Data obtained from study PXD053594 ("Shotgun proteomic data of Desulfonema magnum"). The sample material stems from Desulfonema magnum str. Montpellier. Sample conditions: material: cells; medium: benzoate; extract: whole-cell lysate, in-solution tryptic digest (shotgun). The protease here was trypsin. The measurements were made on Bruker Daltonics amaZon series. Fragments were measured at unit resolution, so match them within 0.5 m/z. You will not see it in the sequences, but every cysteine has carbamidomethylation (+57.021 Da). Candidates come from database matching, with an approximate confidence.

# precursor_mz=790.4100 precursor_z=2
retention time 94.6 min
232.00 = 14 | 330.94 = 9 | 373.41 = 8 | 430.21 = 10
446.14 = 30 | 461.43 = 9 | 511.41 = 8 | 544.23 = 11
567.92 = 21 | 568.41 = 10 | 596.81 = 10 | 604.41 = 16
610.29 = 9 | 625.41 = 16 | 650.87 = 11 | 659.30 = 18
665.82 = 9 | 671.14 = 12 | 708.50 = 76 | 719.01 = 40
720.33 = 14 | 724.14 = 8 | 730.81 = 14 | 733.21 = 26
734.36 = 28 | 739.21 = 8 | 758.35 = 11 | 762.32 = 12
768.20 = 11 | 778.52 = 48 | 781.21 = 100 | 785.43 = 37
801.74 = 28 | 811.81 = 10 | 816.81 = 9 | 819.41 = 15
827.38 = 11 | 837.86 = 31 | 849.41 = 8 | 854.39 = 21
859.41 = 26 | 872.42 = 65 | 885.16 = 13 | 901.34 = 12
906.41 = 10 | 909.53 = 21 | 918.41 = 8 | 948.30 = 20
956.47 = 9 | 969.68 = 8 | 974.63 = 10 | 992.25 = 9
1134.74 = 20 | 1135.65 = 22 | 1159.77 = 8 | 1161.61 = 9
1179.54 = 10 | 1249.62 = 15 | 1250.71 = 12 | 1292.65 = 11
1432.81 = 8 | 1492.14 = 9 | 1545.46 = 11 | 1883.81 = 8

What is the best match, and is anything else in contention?
1. ACVDPQNSPPIILR: 99%

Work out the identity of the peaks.
708.50 [y6], 909.53 [y8], 1134.74 [y10], 567.92 [y10²⁺], 1249.62 [y11], 625.41 [y11²⁺], 232.00 [b2], 330.94 [b3], 446.14 [b4], 671.14 [b6], 785.43 [b7], 872.42 [b8], 969.68 [b9], 1179.54 [b11], 1292.65 [b12], 778.52 [y7-NH3], 768.20 [b7-NH3], 854.39 [b8-H2O], 1161.61 [b11-H2O], 781.21 [p-H2O²⁺], 1250.71 [y11 13C]

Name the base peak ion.
At m/z 781.21: p-H2O²⁺, corresponding to the whole peptide after loss of water.

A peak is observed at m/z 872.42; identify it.
Peak at m/z 872.42, assigned b8: the first 8 residues (ACVDPQNS), charge 1+.

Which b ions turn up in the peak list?
b2, b3, b4, b6, b7, b8, b9, b11 and b12.

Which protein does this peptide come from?
3-hydroxy-5-phosphonooxypentane-2,4-dione thiolase, LsrF-like (dnm_003660, A0A975GK91), residues 62 to 75.